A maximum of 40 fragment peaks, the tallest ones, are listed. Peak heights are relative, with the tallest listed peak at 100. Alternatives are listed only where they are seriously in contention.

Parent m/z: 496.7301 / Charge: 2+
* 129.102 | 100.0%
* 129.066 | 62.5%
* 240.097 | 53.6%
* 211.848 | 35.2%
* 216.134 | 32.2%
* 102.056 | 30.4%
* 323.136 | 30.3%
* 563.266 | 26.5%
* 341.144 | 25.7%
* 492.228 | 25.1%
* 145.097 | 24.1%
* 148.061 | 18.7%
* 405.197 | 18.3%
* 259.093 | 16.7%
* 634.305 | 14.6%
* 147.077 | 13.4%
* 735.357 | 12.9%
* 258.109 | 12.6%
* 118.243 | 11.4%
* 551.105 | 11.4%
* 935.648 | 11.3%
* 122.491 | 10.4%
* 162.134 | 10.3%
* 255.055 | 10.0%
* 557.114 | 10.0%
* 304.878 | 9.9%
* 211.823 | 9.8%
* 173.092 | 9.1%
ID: EQTAASKEE (confidence 0.99)
Molecular formula: C39H65N11O19; Calculated mass: 991.4458 Da; Error: -0.2 ppm; Share of listed intensity explained: 39%; Backbone bonds with an ion: 6 of 8; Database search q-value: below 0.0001; Taxon: Bacillus subtilis; Measured neutral mass: 991.446 Da
Fragment assignments: 102.056 a1+, 148.061 y1+, 240.097 b2-H2O+, 258.109 b2+, 259.093 y2-H2O+, 341.144 b3-H2O+, 405.197 y3+, 492.228 y4+, 563.266 y5+, 634.305 y6+, 735.357 y7+

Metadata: The specimen is from Bacillus subtilis subsp. subtilis str. 168. B. subtilis 168 cells crosslinked in cell with DSSO or untreated, lysed, native size-exclusion co-fractionation, trypsin digestion, C18 cleanup; label-free LC-MS/MS on Q Exactive HF with Ultimate 3000, 90 min gradient; MaxQuant peak lists. The proteins underwent trypsin digestion.